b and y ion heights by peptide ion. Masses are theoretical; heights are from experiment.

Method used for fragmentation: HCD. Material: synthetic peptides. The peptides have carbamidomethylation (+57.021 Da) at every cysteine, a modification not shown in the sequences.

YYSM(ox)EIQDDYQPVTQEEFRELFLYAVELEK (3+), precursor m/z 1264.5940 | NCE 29
mz:147.113 ab:5 y1
mz:327.134 ab:5 b2
mz:389.239 ab:5 y3
mz:414.166 ab:8 b3
mz:518.282 ab:6 y4
mz:561.201 ab:6 b4
mz:617.350 ab:7 y5
mz:688.388 ab:5 y6
mz:690.244 ab:12 b5
mz:803.328 ab:12 b6
mz:828.953 ab:4 y13^2
mz:851.451 ab:10 y7
mz:893.475 ab:7 y14^2
mz:931.387 ab:6 b7
mz:957.996 ab:4 y15^2
mz:964.535 ab:6 y8
mz:1022.025 ab:4 y16^2
mz:1072.549 ab:24 y17^2
mz:1170.610 ab:100 y19^2
mz:1234.639 ab:14 y20^2
mz:1316.171 ab:13 y21^2
mz:1373.684 ab:15 y22^2
mz:1431.198 ab:26 y23^2
mz:1495.227 ab:27 y24^2
mz:1551.769 ab:16 y25^2
mz:1616.290 ab:7 y26^2

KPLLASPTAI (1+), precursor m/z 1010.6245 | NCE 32
mz:226.155 ab:9 b2
mz:339.239 ab:22 b3
mz:401.239 ab:20 y4
mz:452.323 ab:31 b4
mz:488.271 ab:7 y5
mz:523.360 ab:52 b5
mz:610.392 ab:100 b6
mz:672.393 ab:3 y7
mz:707.445 ab:6 b7
mz:808.493 ab:8 b8
mz:879.530 ab:26 b9
mz:882.529 ab:9 y9

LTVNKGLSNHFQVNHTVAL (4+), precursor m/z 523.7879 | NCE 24
mz:132.102 ab:59 y1
mz:203.139 ab:23 y2
mz:215.139 ab:27 b2
mz:302.207 ab:3 y3
mz:447.242 ab:2 b12^3
mz:514.780 ab:17 y9^2
mz:518.279 ab:14 b14^3
mz:532.796 ab:5 b10^2
mz:563.966 ab:6 b15^3
mz:583.309 ab:31 y10^2
mz:593.648 ab:14 y16^3
mz:597.648 ab:35 b16^3
mz:626.671 ab:81 y17^3
mz:630.671 ab:24 b17^3
mz:640.331 ab:9 y11^2
mz:654.350 ab:100 b18^3
mz:654.357 ab:100 y6
mz:660.353 ab:93 y18^3
mz:670.359 ab:21 b12^2
mz:683.847 ab:7 y12^2
mz:719.894 ab:15 b13^2
mz:768.900 ab:9 y14^2
mz:881.484 ab:5 y8
mz:889.968 ab:4 y16^2

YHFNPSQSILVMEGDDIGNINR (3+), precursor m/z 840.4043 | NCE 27
mz:175.119 ab:13 y1
mz:289.162 ab:18 y2
mz:301.130 ab:4 b2
mz:402.246 ab:14 y3
mz:481.212 ab:13 b8^2
mz:516.289 ab:14 y4
mz:537.754 ab:25 b9^2
mz:562.241 ab:14 b4
mz:573.310 ab:63 y5
mz:594.296 ab:58 b10^2
mz:617.280 ab:14 y11^2
mz:643.830 ab:36 b11^2
mz:659.294 ab:4 b5
mz:666.814 ab:4 y12^2
mz:686.394 ab:25 y6
mz:801.421 ab:24 y7
mz:802.382 ab:7 b14^2
mz:874.384 ab:10 b7
mz:916.448 ab:20 y8
mz:917.409 ab:7 b16^2
mz:961.416 ab:18 b8
mz:973.470 ab:100 y9
mz:1074.500 ab:37 b9
mz:1102.512 ab:59 y10
mz:1187.584 ab:48 b10
mz:1233.553 ab:61 y11
mz:1286.653 ab:43 b11
mz:1332.621 ab:18 y12
mz:1417.693 ab:10 b12
mz:1445.705 ab:12 y13

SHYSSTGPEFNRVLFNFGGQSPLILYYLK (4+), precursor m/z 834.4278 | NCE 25
mz:147.113 ab:13 y1
mz:225.098 ab:39 b2
mz:260.197 ab:12 y2
mz:388.162 ab:21 b3
mz:423.260 ab:14 y3
mz:475.194 ab:7 b4
mz:511.818 ab:56 y8^2
mz:555.334 ab:17 y9^2
mz:562.226 ab:3 b5
mz:574.946 ab:2 b15^3
mz:586.324 ab:28 y4
mz:619.363 ab:3 y10^2
mz:661.983 ab:9 b17^3
mz:663.273 ab:3 b6
mz:680.990 ab:5 b18^3
mz:682.305 ab:9 b12^2
mz:699.408 ab:33 y5
mz:699.997 ab:4 b19^3
mz:720.295 ab:7 b7
mz:731.839 ab:26 b13^2
mz:771.694 ab:27 b21^3
mz:788.381 ab:63 b14^2
mz:812.492 ab:29 y6
mz:861.915 ab:40 b15^2
mz:891.479 ab:4 y23^3
mz:918.937 ab:76 b16^2
mz:946.390 ab:3 b9
mz:992.471 ab:22 b17^2
mz:1020.982 ab:20 b18^2
mz:1022.628 ab:100 y8
mz:1049.493 ab:24 b19^2
mz:1109.661 ab:40 y9
mz:1113.522 ab:18 b20^2
mz:1157.038 ab:15 b21^2
mz:1237.719 ab:4 y10
mz:1262.106 ab:6 b23^2
mz:1294.741 ab:6 y11
mz:1351.762 ab:9 y12

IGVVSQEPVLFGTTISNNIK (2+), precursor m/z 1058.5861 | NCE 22
mz:147.113 ab:5 y1
mz:270.181 ab:14 b3
mz:369.250 ab:12 b4
mz:374.240 ab:6 y3
mz:456.282 ab:5 b5
mz:575.315 ab:22 y5
mz:584.340 ab:19 b6
mz:713.383 ab:67 b7
mz:789.446 ab:13 y7
mz:874.465 ab:17 y16^2
mz:890.494 ab:7 y8
mz:909.504 ab:17 b9
mz:923.999 ab:11 y17^2
mz:947.516 ab:44 y9
mz:973.533 ab:11 y18^2
mz:1022.588 ab:19 b10
mz:1094.584 ab:30 y10
mz:1169.656 ab:11 b11
mz:1207.668 ab:16 y11
mz:1403.789 ab:100 y13
mz:1532.832 ab:26 y14
mz:1660.891 ab:8 y15
mz:1747.922 ab:11 y16

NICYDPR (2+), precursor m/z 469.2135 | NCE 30
mz:175.119 ab:5 y1
mz:228.134 ab:7 b2
mz:272.172 ab:100 y2
mz:355.650 ab:1 y5^2
mz:387.199 ab:1 y3
mz:388.165 ab:4 b3
mz:550.262 ab:4 y4
mz:710.293 ab:27 y5
mz:823.377 ab:1 y6

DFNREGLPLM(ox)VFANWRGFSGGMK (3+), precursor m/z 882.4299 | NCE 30
mz:147.113 ab:64 y1
mz:263.103 ab:6 b2
mz:278.153 ab:16 y2
mz:335.175 ab:13 y3
mz:392.196 ab:17 y4
mz:416.701 ab:8 b7^2
mz:465.227 ab:36 b8^2
mz:479.228 ab:19 y5
mz:513.253 ab:8 y9^2
mz:521.769 ab:22 b9^2
mz:533.247 ab:9 b4
mz:570.274 ab:8 y10^2
mz:595.287 ab:43 b10^2
mz:605.793 ab:14 y11^2
mz:644.821 ab:16 b11^2
mz:662.289 ab:5 b5
mz:679.327 ab:25 y12^2
mz:683.318 ab:12 y7
mz:718.356 ab:6 b12^2
mz:719.311 ab:8 b6
mz:728.861 ab:10 y13^2
mz:802.379 ab:10 y14^2
mz:832.395 ab:100 b7
mz:839.419 ab:12 y8
mz:907.447 ab:21 y16^2
mz:981.986 ab:6 b16^2
mz:992.500 ab:5 y18^2
mz:1025.499 ab:12 y9
mz:1042.532 ab:24 b9
mz:1084.031 ab:5 b18^2
mz:1127.547 ab:4 b19^2
mz:1139.542 ab:19 y10
mz:1156.057 ab:7 b20^2
mz:1184.568 ab:21 b21^2
mz:1189.567 ab:10 b10
mz:1210.579 ab:22 y11
mz:1250.089 ab:16 b22^2
mz:1288.635 ab:5 b11
mz:1357.647 ab:7 y12
mz:1456.715 ab:4 y13

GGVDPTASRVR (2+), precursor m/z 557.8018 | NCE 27
mz:175.119 ab:3 y1
mz:214.119 ab:1 b3
mz:274.187 ab:1 y2
mz:329.146 ab:2 b4
mz:393.733 ab:100 y7^2
mz:451.246 ab:2 y8^2
mz:500.780 ab:1 y9^2
mz:517.320 ab:1 y4
mz:529.291 ab:1 y10^2
mz:588.358 ab:1 y5
mz:685.315 ab:1 b8
mz:786.458 ab:2 y7
mz:841.416 ab:1 b9
mz:901.485 ab:1 y8
mz:940.485 ab:2 b10

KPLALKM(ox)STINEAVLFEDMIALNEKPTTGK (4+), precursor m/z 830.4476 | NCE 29
mz:147.113 ab:15 y1
mz:204.134 ab:15 y2
mz:226.155 ab:19 b2
mz:305.182 ab:15 y3
mz:339.239 ab:14 b3
mz:406.230 ab:6 y4
mz:410.276 ab:13 b4
mz:437.735 ab:5 y8^2
mz:493.789 ab:9 b9^2
mz:494.277 ab:19 y9^2
mz:503.282 ab:84 y5
mz:523.360 ab:30 b5
mz:529.796 ab:19 y10^2
mz:550.331 ab:28 b10^2
mz:565.287 ab:5 y15^3
mz:586.338 ab:12 y11^2
mz:607.352 ab:18 b11^2
mz:631.377 ab:31 y6
mz:651.455 ab:7 b6
mz:651.858 ab:11 y12^2
mz:671.874 ab:26 b12^2
mz:707.392 ab:69 b13^2
mz:709.371 ab:17 y13^2
mz:756.926 ab:100 b14^2
mz:760.420 ab:25 y7
mz:773.893 ab:33 y14^2
mz:778.407 ab:12 y21^3
mz:813.468 ab:60 b15^2
mz:847.427 ab:87 y15^2
mz:874.463 ab:60 y8
mz:903.969 ab:91 y16^2
mz:951.524 ab:16 b17^2
mz:953.503 ab:51 y17^2
mz:970.505 ab:23 y26^3
mz:987.547 ab:49 y9
mz:989.022 ab:38 y18^2
mz:1009.037 ab:53 b18^2
mz:1053.543 ab:21 y19^2
mz:1058.584 ab:72 y10
mz:1064.229 ab:12 y29^3
mz:1074.558 ab:27 b19^2
mz:1099.654 ab:10 b10
mz:1110.564 ab:31 y20^2
mz:1166.618 ab:8 b21^2
mz:1167.106 ab:12 y21^2
mz:1171.668 ab:14 y11
mz:1417.736 ab:10 y13

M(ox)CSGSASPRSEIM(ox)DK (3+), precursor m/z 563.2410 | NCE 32
mz:147.113 ab:39 y1
mz:262.140 ab:12 y2
mz:308.073 ab:22 b2
mz:395.105 ab:5 b3
mz:409.175 ab:4 y3
mz:496.247 ab:16 y8^2
mz:522.259 ab:4 y4
mz:539.763 ab:28 y9^2
mz:575.282 ab:27 y10^2
mz:583.732 ab:3 b11^2
mz:618.798 ab:21 y11^2
mz:647.309 ab:63 y12^2
mz:690.825 ab:100 y13^2
mz:738.334 ab:6 y6
mz:770.840 ab:29 y14^2
mz:991.488 ab:4 y8

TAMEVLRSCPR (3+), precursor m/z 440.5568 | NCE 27
mz:173.092 ab:10 b2
mz:175.119 ab:1 y1
mz:272.172 ab:1 y2
mz:304.133 ab:1 b3
mz:338.171 ab:1 y5^2
mz:394.713 ab:3 y6^2
mz:401.218 ab:2 b7^2
mz:432.202 ab:1 y3
mz:444.248 ab:9 y7^2
mz:508.769 ab:24 y8^2
mz:519.234 ab:1 y4
mz:574.289 ab:100 y9^2
mz:609.808 ab:34 y10^2
mz:788.420 ab:1 y6

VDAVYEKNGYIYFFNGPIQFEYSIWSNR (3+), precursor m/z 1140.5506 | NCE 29
mz:175.119 ab:14 y1
mz:215.103 ab:11 b2
mz:286.140 ab:45 b3
mz:289.162 ab:16 y2
mz:376.194 ab:57 y3
mz:385.208 ab:15 b4
mz:548.271 ab:8 b5
mz:562.273 ab:100 y4
mz:675.357 ab:24 y5
mz:708.346 ab:8 b12^2
mz:762.389 ab:69 y6
mz:770.383 ab:29 y12^2
mz:798.894 ab:16 y13^2
mz:805.409 ab:7 b7
mz:855.915 ab:10 y14^2
mz:919.452 ab:11 b8
mz:925.453 ab:62 y7
mz:940.946 ab:12 b16^2
mz:1054.495 ab:61 y8
mz:1139.537 ab:27 b10
mz:1201.564 ab:88 y9
mz:1252.621 ab:33 b11
mz:1329.622 ab:58 y10
mz:1329.631 ab:58 b22^2
mz:1415.684 ab:18 b12
mz:1539.759 ab:38 y12
mz:1562.753 ab:12 b13
mz:1596.781 ab:37 y13
mz:1710.823 ab:27 y14
mz:1857.892 ab:11 y15